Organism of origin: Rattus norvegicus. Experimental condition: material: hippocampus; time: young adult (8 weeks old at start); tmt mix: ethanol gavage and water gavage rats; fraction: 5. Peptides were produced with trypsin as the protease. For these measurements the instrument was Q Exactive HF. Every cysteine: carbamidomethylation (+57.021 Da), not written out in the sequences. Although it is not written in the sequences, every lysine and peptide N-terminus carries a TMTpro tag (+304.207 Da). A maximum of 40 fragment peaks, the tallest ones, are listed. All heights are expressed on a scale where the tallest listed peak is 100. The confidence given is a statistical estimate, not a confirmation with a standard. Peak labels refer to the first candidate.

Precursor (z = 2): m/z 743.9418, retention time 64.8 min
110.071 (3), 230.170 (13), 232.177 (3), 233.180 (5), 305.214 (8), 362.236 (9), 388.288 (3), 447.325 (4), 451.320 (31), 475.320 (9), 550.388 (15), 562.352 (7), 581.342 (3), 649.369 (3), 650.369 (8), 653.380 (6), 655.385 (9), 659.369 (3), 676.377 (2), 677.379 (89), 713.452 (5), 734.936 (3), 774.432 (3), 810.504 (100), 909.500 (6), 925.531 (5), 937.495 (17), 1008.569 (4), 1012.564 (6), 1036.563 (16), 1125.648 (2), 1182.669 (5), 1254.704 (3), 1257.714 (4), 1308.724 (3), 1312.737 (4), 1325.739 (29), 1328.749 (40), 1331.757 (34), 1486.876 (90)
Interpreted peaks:
* 451.320 = y(1) +K
* 550.388 = y(2) +V
* 713.452 = y(3) +Y
* 810.504 = y(4) +P
* 925.531 = y(5) +D
* 1012.564 = y(6) +S
* 1125.648 = y(7) +L
* 362.236 = b(1) +G
* 475.320 = b(2) +L
* 562.352 = b(3) +S
* 677.379 = b(4) +D
* 774.432 = b(5) +P
* 937.495 = b(6) +Y
* 1036.563 = b(7) +V
* 659.369 = b(4)-H2O
* 447.325 = a(2)
* 909.500 = a(6)
* 1008.569 = a(7)
* 734.936 = parent-H2O^2
* 1486.876 = parent
* 305.214 = whole tag
Best candidate: GLSDPYVK (0.99)
Error: +0.1 ppm
Intensity explained: 71%
Bond coverage: 7 of 7
Neutral mass: 1485.869 Da
Order not fixed by the main ion series: none